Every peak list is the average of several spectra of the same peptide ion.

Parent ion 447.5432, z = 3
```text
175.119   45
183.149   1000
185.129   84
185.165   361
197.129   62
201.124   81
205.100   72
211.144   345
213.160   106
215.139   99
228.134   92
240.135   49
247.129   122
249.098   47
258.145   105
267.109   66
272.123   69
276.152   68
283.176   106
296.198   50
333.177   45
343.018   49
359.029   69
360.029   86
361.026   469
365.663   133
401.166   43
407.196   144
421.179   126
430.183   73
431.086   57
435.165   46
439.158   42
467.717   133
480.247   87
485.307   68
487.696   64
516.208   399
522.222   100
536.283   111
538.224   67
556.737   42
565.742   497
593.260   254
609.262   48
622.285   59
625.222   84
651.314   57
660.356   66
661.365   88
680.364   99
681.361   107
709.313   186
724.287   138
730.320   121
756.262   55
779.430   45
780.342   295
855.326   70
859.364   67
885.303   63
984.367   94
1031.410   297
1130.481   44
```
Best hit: PIVGDEHADMEK (high)
Modifications: none
Intensity explained: 58%
Cleavages seen: 10 of 11
Protein: Valine--tRNA ligase (valS, P07118)
Protein positions: 260-271
What each peak is: a2 at 183.149, IV-CO internal at 185.165, b2 at 211.144, IV internal at 213.160, EH-H2O internal at 249.098, y2-H2O at 258.145, EH internal at 267.109, VGD internal at 272.123, y2 at 276.152, y6(2+) at 365.663, VGDE internal at 401.166, y3 at 407.196, y7-H2O(2+) at 421.179, y7(2+) at 430.183, GDEH internal at 439.158, b9(2+) at 467.717, y8(2+) at 487.696, y9(2+) at 516.208, y4 at 522.222, y10-H2O(2+) at 556.737, y10(2+) at 565.742, y5 at 593.260, y11(2+) at 622.285, y6 at 730.320, y7 at 859.364, y9 at 1031.410, y10 at 1130.481

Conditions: The sample was prepared from Escherichia coli. Peptide fragmentation: HCD.